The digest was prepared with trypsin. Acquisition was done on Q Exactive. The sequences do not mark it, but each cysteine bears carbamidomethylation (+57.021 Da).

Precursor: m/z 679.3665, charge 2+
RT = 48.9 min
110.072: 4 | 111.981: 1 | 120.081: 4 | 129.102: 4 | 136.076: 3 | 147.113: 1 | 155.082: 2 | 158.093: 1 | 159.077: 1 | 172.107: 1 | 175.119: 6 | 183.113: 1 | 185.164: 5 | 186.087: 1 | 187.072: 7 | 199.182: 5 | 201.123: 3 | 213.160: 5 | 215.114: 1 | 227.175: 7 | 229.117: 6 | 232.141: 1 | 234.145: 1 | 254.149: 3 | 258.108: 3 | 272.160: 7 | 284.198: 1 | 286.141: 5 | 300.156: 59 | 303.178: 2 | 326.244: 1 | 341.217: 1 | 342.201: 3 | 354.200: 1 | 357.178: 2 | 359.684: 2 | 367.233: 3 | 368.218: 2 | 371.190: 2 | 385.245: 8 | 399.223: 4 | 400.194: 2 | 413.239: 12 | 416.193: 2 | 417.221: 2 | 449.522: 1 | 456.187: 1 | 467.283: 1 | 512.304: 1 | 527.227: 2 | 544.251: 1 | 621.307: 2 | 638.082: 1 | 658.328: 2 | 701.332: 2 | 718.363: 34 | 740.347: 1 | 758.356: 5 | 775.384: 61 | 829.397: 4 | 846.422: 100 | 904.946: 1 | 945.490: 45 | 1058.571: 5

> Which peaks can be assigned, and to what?
175.119	y(1)
232.141	y(2)
303.178	y(3)
417.221	y(4)
621.307	y(6)
718.363	y(7)
359.684	y(7) 2+
775.384	y(8)
846.422	y(9)
945.490	y(10)
1058.571	y(11)
187.072	b(2)
300.156	b(3)
413.239	b(4)
512.304	b(5)
158.093	y(1)-NH3
215.114	y(2)-NH3
400.194	y(4)-NH3
701.332	y(7)-NH3
758.356	y(8)-NH3
829.397	y(9)-NH3
159.077	a(2)
272.160	a(3)
385.245	a(4)
155.082	internal GP
185.164	internal LV-CO
186.087	internal NA
199.182	internal LL-CO
201.123	internal DL-CO
213.160	internal LV
227.175	internal LL
229.117	internal DL
284.198	internal LVA
326.244	internal LLV
341.217	internal LVAG
342.201	internal DLL
416.193	internal PGFN
544.251	internal PGFNAG
120.081	immonium F

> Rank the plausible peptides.
ADLLVAGPGFNAGR
How sure: 99%
Alternative assignments: none found

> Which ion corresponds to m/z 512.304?
Identity of m/z 512.304: b(5) - the first 5 residues (ADLLV), charge 1+.

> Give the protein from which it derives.
Glycine reductase complex selenoprotein GrdB2 (TPE_2133, S5ZPS2, Treponema pedis), residues 80 to 93.